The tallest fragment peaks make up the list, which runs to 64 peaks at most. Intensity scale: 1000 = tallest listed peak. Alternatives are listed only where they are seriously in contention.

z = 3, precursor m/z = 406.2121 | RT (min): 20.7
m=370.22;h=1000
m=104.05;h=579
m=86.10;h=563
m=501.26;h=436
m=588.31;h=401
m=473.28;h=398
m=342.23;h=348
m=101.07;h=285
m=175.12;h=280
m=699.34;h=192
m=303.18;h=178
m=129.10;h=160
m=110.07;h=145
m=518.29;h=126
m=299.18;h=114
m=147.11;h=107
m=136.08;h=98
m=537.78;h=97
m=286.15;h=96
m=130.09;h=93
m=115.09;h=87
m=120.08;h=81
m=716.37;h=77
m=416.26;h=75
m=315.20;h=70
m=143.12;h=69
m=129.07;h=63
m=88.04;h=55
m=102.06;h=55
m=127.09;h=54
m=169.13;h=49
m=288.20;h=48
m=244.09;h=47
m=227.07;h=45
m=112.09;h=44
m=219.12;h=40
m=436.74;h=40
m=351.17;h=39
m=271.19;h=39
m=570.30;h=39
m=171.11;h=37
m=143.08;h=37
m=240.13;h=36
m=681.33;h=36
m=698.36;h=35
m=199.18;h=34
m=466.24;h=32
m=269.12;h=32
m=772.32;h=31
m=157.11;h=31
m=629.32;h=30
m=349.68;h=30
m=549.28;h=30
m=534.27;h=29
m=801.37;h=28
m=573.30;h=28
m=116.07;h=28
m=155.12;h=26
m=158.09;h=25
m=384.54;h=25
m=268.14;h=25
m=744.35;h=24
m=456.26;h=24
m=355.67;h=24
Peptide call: RAAAMQDGLQR 99%
PTMs: none; Formula: C48H85N19O16S; Monoisotopic mass: 1215.6142 Da; Error: +0.2 ppm; Explained intensity: 76%; Backbone bonds with an ion: 8 of 10; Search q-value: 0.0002; From protein: Formimidoyltransferase-cyclodeaminase (FTCD, A0A671YZ77); Position in protein: 435-445; Taxon: Sparus aurata; Neutral mass: 1215.614 Da; Residues whose order the peaks leave open: R1-A3
Assignments:
175.12	y1
303.18	y2
416.26	y3
473.28	y4
588.31	y5
716.37	y6
299.18	b3
370.22	b4
501.26	b5
629.32	b6
744.35	b7
801.37	b8
157.11	y1-H2O
158.09	y1-NH3
286.15	y2-NH3
456.26	y4-NH3
570.30	y5-H2O
698.36	y6-H2O
699.34	y6-NH3
349.68	y6-H2O++
271.19	a3
342.23	a4
115.09	int AA-CO
143.08	int AA
143.12	int GL-CO
171.11	int GL
244.09	int QD
86.10	immonium L/I
88.04	immonium D
101.07	immonium Q
104.05	immonium M
112.09	immonium R-NH3

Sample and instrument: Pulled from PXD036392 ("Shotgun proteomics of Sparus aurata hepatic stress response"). The sample was obtained from Sparus aurata. Sample details: material: liver; trial: net handling; time: 45 days. The proteins were cleaved with trypsin. Data were collected on Q Exactive.